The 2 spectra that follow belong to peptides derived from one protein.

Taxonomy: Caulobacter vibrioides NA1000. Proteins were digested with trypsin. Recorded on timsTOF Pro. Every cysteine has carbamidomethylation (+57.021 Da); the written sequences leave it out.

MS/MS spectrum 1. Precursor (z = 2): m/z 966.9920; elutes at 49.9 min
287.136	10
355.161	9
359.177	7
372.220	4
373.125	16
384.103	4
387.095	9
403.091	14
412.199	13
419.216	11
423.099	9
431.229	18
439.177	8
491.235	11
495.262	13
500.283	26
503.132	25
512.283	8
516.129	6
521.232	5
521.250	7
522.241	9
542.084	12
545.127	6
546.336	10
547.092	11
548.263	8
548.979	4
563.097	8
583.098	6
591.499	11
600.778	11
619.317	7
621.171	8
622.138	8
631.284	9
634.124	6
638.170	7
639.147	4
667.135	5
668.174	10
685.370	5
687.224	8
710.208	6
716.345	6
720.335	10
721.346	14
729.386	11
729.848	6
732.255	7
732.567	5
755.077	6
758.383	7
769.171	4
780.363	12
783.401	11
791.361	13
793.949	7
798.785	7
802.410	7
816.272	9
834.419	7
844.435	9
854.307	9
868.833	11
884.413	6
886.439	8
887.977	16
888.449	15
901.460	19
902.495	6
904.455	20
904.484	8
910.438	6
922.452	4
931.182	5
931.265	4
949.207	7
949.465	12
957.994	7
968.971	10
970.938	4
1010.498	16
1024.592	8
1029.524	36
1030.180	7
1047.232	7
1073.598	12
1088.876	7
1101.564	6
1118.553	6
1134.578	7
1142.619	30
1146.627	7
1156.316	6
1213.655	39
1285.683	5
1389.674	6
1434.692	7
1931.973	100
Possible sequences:
1. ASQAYQAALQTAQTQGPAK, 0.99
Fragment matches:
287.14,b3
372.22,y4
500.28,y5
521.23,b5
631.28,b6-H2O
720.34,b7
729.39,y7
783.40,y8-NH3
791.36,b8
886.44,b9-H2O
901.46,y9
904.46,b9
922.45,y18-H2O++
957.99,precursor-H2O++
1029.52,y10
1142.62,y11
1213.66,y12

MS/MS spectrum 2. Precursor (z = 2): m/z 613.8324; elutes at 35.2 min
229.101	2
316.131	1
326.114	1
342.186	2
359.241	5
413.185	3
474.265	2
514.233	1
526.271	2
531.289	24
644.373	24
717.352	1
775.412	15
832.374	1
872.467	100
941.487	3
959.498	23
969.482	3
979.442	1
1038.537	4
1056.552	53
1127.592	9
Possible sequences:
1. VAPSPMIGDLAR, 0.99
Fragment matches:
229.10,int PM
316.13,int SPM
342.19,int PMI
359.24,y3
413.19,int PSPM
474.27,y4
514.23,int PMIGD
526.27,int PSPMI
531.29,y5
644.37,y6
775.41,y7
872.47,y8
941.49,y9-H2O
959.50,y9
1038.54,y10-H2O
1056.55,y10
1127.59,y11

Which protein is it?
Conserved hypothetical membrane protein (CCNA_01724, A0A0H3C8N5).

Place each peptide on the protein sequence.
ASQAYQAALQTAQTQGPAK (56-74), VAPSPMIGDLAR (121-132).

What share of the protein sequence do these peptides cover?
31 of the 250 residues, or 12%.